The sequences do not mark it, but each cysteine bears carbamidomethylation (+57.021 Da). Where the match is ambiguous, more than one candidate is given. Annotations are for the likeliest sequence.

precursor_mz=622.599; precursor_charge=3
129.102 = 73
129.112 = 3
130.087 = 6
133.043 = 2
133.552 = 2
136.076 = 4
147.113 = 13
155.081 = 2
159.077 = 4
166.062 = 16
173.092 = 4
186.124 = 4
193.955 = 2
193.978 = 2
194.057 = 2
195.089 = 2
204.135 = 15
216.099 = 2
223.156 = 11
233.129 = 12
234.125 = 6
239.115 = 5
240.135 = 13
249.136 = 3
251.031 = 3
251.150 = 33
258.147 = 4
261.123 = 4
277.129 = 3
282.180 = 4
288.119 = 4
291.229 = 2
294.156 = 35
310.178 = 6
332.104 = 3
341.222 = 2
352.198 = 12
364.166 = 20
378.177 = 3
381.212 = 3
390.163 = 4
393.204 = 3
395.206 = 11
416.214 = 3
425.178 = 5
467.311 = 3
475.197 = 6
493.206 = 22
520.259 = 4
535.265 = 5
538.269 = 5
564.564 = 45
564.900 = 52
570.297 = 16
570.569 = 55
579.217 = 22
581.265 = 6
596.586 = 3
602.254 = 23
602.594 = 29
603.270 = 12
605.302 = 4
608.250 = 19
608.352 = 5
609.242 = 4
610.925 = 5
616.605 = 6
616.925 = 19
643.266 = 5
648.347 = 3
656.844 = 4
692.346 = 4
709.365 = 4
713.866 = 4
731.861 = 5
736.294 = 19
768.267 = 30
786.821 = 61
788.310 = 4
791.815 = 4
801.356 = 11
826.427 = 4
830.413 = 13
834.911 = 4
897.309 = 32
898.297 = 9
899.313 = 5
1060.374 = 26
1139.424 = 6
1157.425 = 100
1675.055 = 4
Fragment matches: 147.113 -> y1 | 204.135 -> y2 | 364.166 -> y3 | 493.206 -> y4 | 768.267 -> y6 | 897.309 -> y7 | 1060.374 -> y8 | 1157.425 -> y9 | 579.217 -> y9^2+ | 643.266 -> y10^2+ | 736.294 -> y12^2+ | 786.821 -> y13^2+ | 570.569 -> y14^3+ | 294.156 -> b2 | 395.206 -> b3 | 581.265 -> b5 | 709.365 -> b6 | 130.087 -> y1-NH3 | 186.124 -> y2-H2O | 475.197 -> y4-H2O | 1139.424 -> y9-H2O | 129.102 -> a1 | 616.925 -> precursor-NH3^3+ | 159.077 -> internal TG | 233.129 -> internal PY-CO | 239.115 -> internal HT | 240.135 -> internal EK-H2O | 258.147 -> internal EK | 261.123 -> internal PY | 288.119 -> internal TGE | 416.214 -> internal TGEK | 425.178 -> internal HTGE | 133.043 -> Imm-C(cam) | 136.076 -> Imm-Y
Interpretation: [Carbamyl]-IHTGEKPYECDECGK (99%)
Chemical formula: C76H116N22O29S2 | Monoisotopic mass: 1864.7720 Da | Precursor neutral mass: 1864.775 Da | Residues whose order the peaks leave open: G4-E5, C10-D11

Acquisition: Sample organism: Homo sapiens. Recorded for this sample: strain: U2OS; treatment: hydroxyurea; time: 2 h; extract: His10-SUMO-2 conjugate purification (denaturing). Enzyme used for proteolysis: trypsin. Frag. method: HCD.